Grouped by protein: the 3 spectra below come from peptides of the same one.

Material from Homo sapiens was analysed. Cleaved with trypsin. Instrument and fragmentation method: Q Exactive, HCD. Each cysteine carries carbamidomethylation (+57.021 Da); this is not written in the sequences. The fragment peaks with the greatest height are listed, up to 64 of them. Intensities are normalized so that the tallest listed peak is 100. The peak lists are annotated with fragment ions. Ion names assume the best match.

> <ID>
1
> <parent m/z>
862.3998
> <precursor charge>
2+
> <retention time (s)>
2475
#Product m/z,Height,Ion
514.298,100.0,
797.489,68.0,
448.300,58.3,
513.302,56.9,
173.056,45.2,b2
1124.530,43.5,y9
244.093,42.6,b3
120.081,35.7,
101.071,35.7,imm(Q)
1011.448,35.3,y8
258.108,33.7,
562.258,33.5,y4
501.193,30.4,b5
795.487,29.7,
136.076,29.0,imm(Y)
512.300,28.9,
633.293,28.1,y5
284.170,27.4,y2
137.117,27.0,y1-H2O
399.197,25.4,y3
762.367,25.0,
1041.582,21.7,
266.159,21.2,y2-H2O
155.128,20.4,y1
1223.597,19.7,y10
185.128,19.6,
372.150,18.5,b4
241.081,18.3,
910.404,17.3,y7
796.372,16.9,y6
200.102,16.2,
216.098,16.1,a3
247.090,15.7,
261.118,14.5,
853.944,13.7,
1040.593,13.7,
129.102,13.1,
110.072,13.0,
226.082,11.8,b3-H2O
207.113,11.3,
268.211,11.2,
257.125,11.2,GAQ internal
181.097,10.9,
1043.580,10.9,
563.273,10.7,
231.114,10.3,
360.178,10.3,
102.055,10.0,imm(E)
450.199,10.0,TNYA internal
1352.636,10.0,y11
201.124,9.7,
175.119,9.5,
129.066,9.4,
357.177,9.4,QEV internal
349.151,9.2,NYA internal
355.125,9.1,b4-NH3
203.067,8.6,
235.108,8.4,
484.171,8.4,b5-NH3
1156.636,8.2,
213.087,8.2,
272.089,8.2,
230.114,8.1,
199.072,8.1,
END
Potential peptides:
  DGAQEVLTNYAYDEK(+8): almost certain, 99%

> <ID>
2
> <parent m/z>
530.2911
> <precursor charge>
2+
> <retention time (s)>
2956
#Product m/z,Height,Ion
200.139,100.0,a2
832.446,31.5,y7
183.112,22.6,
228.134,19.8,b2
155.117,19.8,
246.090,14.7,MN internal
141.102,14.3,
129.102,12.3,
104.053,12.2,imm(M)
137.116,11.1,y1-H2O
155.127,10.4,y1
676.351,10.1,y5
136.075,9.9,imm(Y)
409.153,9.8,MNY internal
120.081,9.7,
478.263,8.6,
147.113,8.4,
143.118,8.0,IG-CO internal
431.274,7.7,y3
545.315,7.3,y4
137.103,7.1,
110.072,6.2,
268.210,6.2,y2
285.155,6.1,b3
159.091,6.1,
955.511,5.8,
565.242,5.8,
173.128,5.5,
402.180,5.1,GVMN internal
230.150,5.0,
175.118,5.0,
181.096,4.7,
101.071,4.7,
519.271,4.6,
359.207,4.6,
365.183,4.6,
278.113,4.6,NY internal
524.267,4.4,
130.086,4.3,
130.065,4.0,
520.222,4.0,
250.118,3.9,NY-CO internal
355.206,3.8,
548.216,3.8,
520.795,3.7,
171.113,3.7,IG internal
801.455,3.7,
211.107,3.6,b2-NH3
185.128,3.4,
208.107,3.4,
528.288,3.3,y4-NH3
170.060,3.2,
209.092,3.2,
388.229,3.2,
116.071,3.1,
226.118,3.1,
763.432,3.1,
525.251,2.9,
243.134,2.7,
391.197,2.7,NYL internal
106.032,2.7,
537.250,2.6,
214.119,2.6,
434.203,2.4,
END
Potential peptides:
  NIGVMNYLK(+8): almost certain, 99%

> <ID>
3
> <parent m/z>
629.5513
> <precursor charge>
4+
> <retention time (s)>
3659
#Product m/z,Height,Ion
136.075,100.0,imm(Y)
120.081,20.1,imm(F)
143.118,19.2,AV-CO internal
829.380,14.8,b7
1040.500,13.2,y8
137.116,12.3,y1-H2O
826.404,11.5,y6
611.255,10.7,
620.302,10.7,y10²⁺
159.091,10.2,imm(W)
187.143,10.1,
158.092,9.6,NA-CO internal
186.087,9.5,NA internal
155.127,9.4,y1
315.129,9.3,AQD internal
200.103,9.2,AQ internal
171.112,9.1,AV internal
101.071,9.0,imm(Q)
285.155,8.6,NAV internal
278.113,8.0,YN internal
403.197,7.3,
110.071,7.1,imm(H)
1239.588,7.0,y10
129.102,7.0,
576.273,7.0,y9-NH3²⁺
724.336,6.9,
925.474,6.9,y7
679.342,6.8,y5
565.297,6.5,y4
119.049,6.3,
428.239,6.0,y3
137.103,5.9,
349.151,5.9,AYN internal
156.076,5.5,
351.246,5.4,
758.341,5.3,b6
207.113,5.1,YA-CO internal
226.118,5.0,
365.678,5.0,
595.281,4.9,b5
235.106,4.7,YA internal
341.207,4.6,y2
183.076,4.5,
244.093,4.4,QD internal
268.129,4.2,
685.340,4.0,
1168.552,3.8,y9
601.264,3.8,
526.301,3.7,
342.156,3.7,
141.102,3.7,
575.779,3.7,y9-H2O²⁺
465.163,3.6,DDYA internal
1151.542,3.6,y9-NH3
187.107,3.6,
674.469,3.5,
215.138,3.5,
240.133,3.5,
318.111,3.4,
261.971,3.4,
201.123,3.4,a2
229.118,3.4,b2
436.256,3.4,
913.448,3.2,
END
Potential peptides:
  LDK(+8)DDYAYNAVAQDVFNHSWK(+8): almost certain, 99%

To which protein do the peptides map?
TATA box-binding protein-associated factor RNA polymerase I subunit A (TAF1A, Q15573).

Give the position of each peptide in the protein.
NIGVMNYLK (127-135), LDKDDYAYNAVAQDVFNHSWK (201-221), DGAQEVLTNYAYDEK (254-268).

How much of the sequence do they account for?
45 of the 450 residues, or 10%.